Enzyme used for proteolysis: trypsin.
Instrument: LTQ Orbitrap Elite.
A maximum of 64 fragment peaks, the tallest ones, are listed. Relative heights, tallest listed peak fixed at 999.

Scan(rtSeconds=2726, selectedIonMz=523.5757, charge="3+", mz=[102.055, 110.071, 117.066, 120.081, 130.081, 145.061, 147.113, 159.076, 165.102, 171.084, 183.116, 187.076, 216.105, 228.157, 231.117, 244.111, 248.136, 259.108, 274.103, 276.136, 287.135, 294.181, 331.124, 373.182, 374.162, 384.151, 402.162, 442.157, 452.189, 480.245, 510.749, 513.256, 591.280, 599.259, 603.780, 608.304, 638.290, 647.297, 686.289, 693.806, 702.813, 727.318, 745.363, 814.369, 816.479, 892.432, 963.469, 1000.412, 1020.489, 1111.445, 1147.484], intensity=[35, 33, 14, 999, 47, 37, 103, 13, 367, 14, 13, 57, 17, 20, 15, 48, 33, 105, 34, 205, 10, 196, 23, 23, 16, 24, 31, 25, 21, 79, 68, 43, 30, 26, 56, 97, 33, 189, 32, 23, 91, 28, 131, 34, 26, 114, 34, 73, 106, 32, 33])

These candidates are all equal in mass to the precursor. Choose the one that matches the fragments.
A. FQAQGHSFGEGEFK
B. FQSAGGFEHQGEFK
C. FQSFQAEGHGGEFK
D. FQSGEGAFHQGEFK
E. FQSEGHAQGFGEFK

Answer: D, FQSGEGAFHQGEFK. Counting the matched b and y ions gives 5 for A, 9 for B, 7 for C, 13 for D and 9 for E.

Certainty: 99%
Identified fragments: [(120.081, "imm. F"), (276.136, "b2+"), (294.181, "y2+"), (647.297, "y12++"), (745.363, "y6+"), (892.432, "y7+"), (1020.489, "y9+"), (259.108, "b2-NH3+"), (147.113, "y1+"), (608.304, "y5+"), (480.245, "y4+"), (510.749, "y9++"), (603.780, "y11++"), (145.061, "int(SG)"), (102.055, "imm. E"), (274.103, "int(SGE)"), (963.469, "y8+"), (110.071, "imm. H"), (638.290, "y12-H2O++"), (402.162, "int(QSGE)"), (591.280, "y5-NH3+"), (373.182, "y6++"), (331.124, "int(SGEG)"), (452.189, "int(HQGE)"), (117.066, "int(SG-CO)")]